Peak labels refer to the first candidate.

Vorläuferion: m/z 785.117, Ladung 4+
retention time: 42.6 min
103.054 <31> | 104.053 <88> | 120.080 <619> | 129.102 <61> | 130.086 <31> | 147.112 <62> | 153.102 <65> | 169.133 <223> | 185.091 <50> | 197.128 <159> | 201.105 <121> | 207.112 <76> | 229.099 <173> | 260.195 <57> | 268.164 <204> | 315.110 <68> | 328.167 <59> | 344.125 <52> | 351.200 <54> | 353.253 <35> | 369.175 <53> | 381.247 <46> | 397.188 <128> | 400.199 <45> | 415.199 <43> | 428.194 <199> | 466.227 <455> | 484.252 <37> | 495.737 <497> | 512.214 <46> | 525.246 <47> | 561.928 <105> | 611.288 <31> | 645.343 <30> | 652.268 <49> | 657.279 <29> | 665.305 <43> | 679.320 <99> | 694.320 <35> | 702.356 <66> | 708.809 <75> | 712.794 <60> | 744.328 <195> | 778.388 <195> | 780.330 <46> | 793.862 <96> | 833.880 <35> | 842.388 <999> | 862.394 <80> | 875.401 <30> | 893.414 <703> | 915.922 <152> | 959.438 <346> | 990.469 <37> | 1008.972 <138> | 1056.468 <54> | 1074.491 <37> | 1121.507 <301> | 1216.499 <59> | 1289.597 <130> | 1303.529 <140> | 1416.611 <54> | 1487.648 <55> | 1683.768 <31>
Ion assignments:
y1 +K 147.112
y2 +I 260.195
y6 702.356
y7 +C[+57.0215] 862.394
y8 +H[+57.0215] 1056.468
y9 +C[+57.0215] 1216.499
y10 +S 1303.529
y10++ 652.268
y11 +L 1416.611
y11++ 708.809
y12 +A 1487.648
y12++ 744.328
y13++ +V 793.862
y14 +P 1683.768
y14++ 842.388
y14+++ 561.928
y15++ +F 915.922
y16++ +S 959.438
y17++ +V 1008.972
y18++ +M 1074.491
b3 +LPG 268.164
b4 +C[+57.0215] 428.194
b5 +P 525.246
b7 +PG 679.320
b8 +V 778.388
b9 +D 893.414
b10 +P 990.469
b11 +M 1121.507
y1-H2O 129.102
y1-NH3 130.086
y14-NH3++ 833.880
b9-H2O 875.401
b13-H2O 1289.597
a4 400.199
int PV-CO 169.133
int PV 197.128
int PM-CO 201.105
int PM 229.099
int PGC[+57.0215] 315.110
int PMV 328.167
int DPM 344.125
int PPGV 351.200
int PGVD 369.175
int PVAL 381.247
int PMVS 415.199
int PPGVD 466.227
imm(M) 104.053
imm(F) 120.080
Best hit: LPGC[+57.0215]PPGVDPMVSFPVALSC[+57.0215]H[+57.0215]C[+57.0215]GPC[+57.0215]QIK
Confidence in the match: fairly confident, 85%
Chemical formula: C135H213N37O39S5
Calculated mass: 3136.4425 Da
Explained intensity: 85%
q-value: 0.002
Neutral mass: 3136.439 Da

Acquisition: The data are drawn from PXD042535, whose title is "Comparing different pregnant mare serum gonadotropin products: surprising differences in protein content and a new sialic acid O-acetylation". The biological source of the sample is Equus caballus. Proteolysis: trypsin. Spectra were acquired on Q Exactive.